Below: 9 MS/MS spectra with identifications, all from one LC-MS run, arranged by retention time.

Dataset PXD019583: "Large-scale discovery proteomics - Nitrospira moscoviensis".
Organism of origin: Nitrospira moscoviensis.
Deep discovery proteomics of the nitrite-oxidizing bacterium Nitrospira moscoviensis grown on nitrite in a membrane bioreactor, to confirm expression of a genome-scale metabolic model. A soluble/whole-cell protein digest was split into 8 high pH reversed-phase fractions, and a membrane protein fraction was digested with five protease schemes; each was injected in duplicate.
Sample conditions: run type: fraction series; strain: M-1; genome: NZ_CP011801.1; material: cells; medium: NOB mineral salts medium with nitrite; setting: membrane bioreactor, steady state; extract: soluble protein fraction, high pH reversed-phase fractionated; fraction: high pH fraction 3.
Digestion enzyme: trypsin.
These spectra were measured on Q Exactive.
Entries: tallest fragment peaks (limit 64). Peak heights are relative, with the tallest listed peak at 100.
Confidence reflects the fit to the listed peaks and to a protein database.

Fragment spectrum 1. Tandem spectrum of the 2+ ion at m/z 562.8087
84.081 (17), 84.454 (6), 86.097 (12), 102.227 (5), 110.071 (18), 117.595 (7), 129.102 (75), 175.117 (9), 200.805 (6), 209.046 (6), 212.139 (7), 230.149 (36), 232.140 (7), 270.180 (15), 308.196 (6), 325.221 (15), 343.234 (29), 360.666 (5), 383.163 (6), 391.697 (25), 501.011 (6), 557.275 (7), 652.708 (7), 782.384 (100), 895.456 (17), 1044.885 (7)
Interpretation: TKLPQTSHGR (very high)
What each peak is:
782.38 y7
230.15 b2
343.23 b3
391.70 y7++
110.07 immonium H
84.08 immonium K-NH3
325.22 b3-H2O
86.10 immonium L/I
175.12 y1
212.14 b2-H2O
232.14 y2
557.28 y5
383.16 internal TSHG

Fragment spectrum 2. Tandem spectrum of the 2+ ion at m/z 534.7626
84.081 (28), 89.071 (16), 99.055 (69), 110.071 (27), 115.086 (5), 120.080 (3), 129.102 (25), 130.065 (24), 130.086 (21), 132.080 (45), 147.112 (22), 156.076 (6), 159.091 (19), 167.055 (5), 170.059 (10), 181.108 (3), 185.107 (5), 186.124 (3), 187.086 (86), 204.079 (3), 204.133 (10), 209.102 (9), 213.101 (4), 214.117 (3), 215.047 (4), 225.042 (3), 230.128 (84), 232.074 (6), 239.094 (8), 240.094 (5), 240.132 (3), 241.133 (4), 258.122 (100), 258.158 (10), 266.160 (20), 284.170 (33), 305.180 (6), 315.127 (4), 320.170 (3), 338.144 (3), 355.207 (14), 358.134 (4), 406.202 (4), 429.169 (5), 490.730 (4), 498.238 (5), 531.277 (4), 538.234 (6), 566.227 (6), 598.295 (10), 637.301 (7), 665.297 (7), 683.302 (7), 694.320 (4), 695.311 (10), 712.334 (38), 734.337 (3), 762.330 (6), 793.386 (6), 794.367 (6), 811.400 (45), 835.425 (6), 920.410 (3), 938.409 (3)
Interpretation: AWVNNEAHK (very high)
What each peak is:
258.12 b2
230.13 a2
811.40 y7
712.33 y6
284.17 y2
84.08 immonium K-NH3
110.07 immonium H
129.10 y1-H2O
147.11 y1
130.09 y1-NH3
266.16 y2-H2O
159.09 immonium W
355.21 y3
695.31 y6-NH3
598.30 y5
209.10 internal AH
794.37 y7-NH3
793.39 y7-H2O
429.17 internal NNEA
406.20 y7++
315.13 internal NEA
358.13 internal NNE
694.32 y6-H2O
490.73 y8-NH3++
181.11 internal AH-CO
186.12 internal VN-CO
338.14 internal EAH
214.12 internal VN

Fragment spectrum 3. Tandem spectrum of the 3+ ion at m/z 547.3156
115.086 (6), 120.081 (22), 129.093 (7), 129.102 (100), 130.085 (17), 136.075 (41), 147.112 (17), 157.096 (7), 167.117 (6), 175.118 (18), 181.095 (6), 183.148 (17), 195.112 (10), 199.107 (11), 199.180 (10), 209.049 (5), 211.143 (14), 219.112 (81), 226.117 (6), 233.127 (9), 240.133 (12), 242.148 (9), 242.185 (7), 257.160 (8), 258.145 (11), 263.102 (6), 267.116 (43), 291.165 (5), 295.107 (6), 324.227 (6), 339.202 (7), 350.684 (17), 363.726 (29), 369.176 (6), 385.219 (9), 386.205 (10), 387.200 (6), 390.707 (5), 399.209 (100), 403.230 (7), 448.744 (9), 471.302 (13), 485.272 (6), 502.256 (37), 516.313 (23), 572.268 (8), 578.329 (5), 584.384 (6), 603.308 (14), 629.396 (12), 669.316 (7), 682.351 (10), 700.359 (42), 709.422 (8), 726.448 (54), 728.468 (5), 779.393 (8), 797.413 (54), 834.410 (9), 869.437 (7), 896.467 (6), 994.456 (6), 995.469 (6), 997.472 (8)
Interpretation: KLNEKEATPLLQQK (very high)
What each peak is:
129.10 y1-H2O
726.45 y6
363.73 y6++
516.31 y4
130.09 y1-NH3
147.11 y1
629.40 y5
258.15 y2-NH3
386.21 y3-NH3
385.22 y3-H2O
448.74 b8-H2O++
257.16 y2-H2O
709.42 y6-NH3
339.20 b3-NH3
403.23 y3
242.19 b2
324.23 internal PLL
896.47 b8-H2O
485.27 b4
Probable second peptide in the scan: YMPPTPNSGK, 2+, precursor 546.26. Ions: y3 291.17, y6 603.31, y7 700.36, y8 797.41

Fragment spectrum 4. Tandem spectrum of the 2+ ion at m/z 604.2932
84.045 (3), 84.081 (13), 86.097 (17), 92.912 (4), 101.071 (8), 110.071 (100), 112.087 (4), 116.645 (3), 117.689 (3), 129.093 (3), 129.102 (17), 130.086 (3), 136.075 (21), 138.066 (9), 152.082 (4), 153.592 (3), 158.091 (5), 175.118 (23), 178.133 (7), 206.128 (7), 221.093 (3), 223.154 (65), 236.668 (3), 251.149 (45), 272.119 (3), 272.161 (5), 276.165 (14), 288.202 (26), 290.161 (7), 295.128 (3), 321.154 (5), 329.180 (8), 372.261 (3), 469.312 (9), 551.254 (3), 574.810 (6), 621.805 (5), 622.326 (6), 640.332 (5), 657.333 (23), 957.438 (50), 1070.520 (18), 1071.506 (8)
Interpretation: HLGQDGVYYR (high)
What each peak is:
110.07 immonium H
223.15 a2
957.44 y8
251.15 b2
175.12 y1
657.33 y5
136.08 immonium Y
1070.52 y9
86.10 immonium L/I
101.07 immonium Q
290.16 b3-H2O
158.09 y1-NH3
321.15 y2-NH3
112.09 immonium R-NH3
84.05 immonium Q-NH3
551.25 b5

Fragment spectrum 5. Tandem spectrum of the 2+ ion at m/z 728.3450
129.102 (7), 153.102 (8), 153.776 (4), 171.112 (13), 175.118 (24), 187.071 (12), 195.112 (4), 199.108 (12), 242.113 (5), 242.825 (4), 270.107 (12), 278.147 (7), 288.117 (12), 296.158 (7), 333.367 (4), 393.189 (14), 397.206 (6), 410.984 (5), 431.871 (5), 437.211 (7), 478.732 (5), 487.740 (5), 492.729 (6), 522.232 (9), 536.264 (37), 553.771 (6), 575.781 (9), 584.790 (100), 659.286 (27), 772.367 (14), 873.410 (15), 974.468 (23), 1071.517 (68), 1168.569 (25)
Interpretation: ADTPPTTLHESMR (very high)
What each peak is:
584.79 y10++
1071.52 y9
536.26 y9++
659.29 y5
1168.57 y10
175.12 y1
974.47 y8
873.41 y7
393.19 y3
772.37 y6
171.11 internal TP-CO
187.07 b2
288.12 b3
270.11 b3-H2O
199.11 internal TP
522.23 y4
437.21 y7++
278.15 internal TPP-H2O
296.16 internal TPP
397.21 internal TPPT
487.74 y8++
478.73 y8-H2O++
195.11 internal PP

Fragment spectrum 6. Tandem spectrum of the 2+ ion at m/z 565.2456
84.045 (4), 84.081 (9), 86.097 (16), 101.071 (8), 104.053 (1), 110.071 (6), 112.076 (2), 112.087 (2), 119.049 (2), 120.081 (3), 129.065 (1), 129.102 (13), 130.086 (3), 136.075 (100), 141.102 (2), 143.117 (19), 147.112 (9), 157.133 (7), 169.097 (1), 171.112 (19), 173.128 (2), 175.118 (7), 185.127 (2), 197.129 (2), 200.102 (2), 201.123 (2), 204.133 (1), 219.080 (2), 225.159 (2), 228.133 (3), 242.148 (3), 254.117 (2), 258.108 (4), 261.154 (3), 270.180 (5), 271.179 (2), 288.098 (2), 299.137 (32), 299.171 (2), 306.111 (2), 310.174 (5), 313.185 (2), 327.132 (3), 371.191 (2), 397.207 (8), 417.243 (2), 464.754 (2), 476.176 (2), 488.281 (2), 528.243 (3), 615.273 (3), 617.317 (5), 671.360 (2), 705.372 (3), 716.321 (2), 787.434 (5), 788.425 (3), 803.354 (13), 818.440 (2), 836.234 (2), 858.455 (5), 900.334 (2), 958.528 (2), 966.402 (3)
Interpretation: YYSTSMSYK (very high)
What each peak is:
136.08 immonium Y
299.14 a2
129.10 y1-H2O
803.35 y7
147.11 y1
84.08 immonium K-NH3
397.21 y3
310.17 y2
528.24 y4
327.13 b2
615.27 y5
966.40 y8
130.09 y1-NH3
716.32 y6
288.10 internal SMS-H2O
306.11 internal SMS
219.08 internal SM
104.05 immonium M

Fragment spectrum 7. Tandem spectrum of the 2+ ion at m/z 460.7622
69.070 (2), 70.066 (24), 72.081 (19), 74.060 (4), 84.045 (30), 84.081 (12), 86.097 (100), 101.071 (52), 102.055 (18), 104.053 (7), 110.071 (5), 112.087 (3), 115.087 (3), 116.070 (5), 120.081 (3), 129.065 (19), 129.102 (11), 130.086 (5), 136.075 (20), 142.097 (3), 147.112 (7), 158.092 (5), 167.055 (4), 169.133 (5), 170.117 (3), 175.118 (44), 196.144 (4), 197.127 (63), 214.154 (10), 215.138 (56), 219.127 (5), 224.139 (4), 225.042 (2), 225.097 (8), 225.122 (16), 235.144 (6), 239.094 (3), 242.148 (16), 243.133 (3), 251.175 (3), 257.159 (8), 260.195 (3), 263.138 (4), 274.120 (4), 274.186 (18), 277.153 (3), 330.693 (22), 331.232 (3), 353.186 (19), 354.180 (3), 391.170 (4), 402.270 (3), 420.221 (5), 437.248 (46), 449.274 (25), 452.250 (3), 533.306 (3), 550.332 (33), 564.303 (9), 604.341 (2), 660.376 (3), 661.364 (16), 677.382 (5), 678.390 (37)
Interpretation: EIQIYVR (very high)
What each peak is:
86.10 immonium L/I
215.14 a2
101.07 immonium Q
437.25 y3
175.12 y1
678.39 y5
550.33 y4
84.05 immonium E-H2O
136.08 immonium Y
72.08 immonium V
102.06 a1
274.19 y2
225.12 b2-H2O
242.15 internal IQ
661.36 y5-NH3
214.15 internal IQ-CO
257.16 y2-NH3
235.14 internal YV-CO
158.09 y1-NH3
420.22 y3-NH3
263.14 internal YV
243.13 b2
277.15 internal IY
533.31 y4-NH3
452.25 parent-NH3++
112.09 immonium R-NH3

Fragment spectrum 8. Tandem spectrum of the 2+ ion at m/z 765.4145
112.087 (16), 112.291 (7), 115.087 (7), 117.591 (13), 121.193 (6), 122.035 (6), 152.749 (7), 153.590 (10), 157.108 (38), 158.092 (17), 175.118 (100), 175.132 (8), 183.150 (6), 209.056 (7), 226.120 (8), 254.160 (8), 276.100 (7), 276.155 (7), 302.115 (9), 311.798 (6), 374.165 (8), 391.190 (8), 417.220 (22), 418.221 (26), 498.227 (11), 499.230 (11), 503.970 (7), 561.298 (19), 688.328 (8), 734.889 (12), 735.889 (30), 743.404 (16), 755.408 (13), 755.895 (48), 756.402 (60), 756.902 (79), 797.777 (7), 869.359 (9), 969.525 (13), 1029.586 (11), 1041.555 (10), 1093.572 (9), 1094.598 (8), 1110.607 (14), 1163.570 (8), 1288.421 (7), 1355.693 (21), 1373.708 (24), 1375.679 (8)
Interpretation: RPISTATIEAVTDR (high)
What each peak is:
175.12 y1
756.90 parent-NH3++
756.40 parent-H2O++
157.11 y1-H2O
1373.71 y13
1355.69 b13
561.30 y5
158.09 y1-NH3
112.09 immonium R-NH3
969.53 b9
254.16 b2
391.19 y3
1163.57 y11
374.17 y3-NH3

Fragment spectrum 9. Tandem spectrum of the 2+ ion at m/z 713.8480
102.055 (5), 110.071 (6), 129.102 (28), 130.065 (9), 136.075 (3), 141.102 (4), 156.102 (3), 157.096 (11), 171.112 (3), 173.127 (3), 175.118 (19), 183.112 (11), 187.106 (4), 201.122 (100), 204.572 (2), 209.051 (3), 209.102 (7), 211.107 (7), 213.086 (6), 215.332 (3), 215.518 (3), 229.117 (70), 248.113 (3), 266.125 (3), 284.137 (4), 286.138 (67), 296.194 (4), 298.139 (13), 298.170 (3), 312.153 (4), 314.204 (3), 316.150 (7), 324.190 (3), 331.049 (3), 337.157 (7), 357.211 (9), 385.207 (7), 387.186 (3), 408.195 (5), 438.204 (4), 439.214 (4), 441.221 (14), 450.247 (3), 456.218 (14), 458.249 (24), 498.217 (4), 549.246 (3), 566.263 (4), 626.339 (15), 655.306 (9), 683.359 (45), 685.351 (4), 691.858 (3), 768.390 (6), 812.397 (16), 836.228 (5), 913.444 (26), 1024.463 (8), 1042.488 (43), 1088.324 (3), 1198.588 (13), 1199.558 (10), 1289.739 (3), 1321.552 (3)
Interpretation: DLGVETEGPAPWR (very high)
What each peak is:
201.12 a2
229.12 b2
286.14 b3
683.36 y6
1042.49 y9
129.10 internal GV-CO
913.44 y8
458.25 y3
175.12 y1
812.40 y7
626.34 y5
441.22 y3-NH3
1198.59 y11
157.10 internal GV
357.21 a4
385.21 b4
211.11 b2-H2O
102.06 immonium E
284.14 internal PW
171.11 internal LG
387.19 internal GVET